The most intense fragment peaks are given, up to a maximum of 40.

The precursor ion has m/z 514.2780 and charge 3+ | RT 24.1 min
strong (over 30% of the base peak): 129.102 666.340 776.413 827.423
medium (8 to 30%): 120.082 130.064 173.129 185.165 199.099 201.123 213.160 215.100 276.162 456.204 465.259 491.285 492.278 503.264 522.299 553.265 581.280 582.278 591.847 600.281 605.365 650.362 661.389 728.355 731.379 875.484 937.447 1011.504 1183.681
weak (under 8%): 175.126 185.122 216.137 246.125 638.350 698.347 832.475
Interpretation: DDKPPLVDGLSKEK
Certainty: near certain, 99%
PTMs: none | Molecular formula: C67H113N17O24 | Error: -1.5 ppm | Explained intensity: 56% | Bonds covered: 8 of 13 | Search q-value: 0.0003 | Protein match: Protein SIEVE ELEMENT OCCLUSION B (E6C27_scaffold501G001880, A0A5A7V141) | Species: Cucumis melo | Residues the ladder does not order: D1-K3, S11-K14
Peak annotations:
666.34  b6
776.41  y7
129.10  y1-H2O
553.27  b5
173.13  int LS-CO
661.39  y6
456.20  b4
491.29  y4
875.48  y8
201.12  int LS
937.45  b9
591.85  y11++
185.17  int LV-CO
213.16  int LV
216.14  int SK
638.35  a6

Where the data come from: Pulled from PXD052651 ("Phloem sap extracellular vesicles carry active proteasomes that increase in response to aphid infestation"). This sample is of Cucumis melo var. momordica origin. Sample conditions: material: phloem sap extracellular vesicles. Enzyme: trypsin. Spectrometer: TripleTOF 5600.